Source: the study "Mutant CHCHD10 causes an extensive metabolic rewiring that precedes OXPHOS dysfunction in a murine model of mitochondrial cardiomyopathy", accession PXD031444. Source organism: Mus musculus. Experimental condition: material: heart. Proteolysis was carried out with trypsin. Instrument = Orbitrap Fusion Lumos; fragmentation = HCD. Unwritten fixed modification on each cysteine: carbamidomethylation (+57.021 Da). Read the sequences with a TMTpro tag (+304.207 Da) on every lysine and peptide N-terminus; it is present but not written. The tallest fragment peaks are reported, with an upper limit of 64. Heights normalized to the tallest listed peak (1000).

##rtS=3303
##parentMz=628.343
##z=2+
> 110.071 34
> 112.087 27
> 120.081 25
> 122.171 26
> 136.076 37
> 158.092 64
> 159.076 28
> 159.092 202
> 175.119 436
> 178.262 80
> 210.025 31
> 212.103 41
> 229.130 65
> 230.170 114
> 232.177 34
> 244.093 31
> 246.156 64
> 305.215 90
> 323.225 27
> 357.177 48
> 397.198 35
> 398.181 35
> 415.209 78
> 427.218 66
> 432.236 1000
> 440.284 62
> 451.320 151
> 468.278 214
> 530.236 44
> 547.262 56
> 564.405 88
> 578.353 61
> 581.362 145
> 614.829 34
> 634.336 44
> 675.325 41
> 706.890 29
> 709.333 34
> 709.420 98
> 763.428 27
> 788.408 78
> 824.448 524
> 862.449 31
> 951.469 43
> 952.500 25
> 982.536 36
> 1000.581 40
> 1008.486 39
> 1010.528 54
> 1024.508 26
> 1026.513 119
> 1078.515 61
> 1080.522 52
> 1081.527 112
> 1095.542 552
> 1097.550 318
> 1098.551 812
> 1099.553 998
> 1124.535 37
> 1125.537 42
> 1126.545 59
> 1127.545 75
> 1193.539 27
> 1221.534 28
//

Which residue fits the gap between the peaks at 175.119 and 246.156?
Here the gap is 71.037, a match for alanine (A) with its residue mass of 71.037.

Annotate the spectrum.
immonium R-NH3: 112.087
immonium Y: 136.076
y1-NH3+: 158.092
immonium W: 159.092
y1+: 175.119
y2-NH3+: 229.130
int. QD: 244.093
y2+: 246.156
intact tag: 305.215
int. LQD: 357.177
y3-NH3+: 415.209
y3+: 432.236
a1+: 440.284
b1+: 468.278
y4-NH3+: 530.236
y4+: 547.262
b2+: 581.362
y5+: 675.325
b3+: 709.420
y6+: 788.408
b4+: 824.448
a5+: 982.536
b5+: 1010.528

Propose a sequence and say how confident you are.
{"YLQDWAR": 0.99}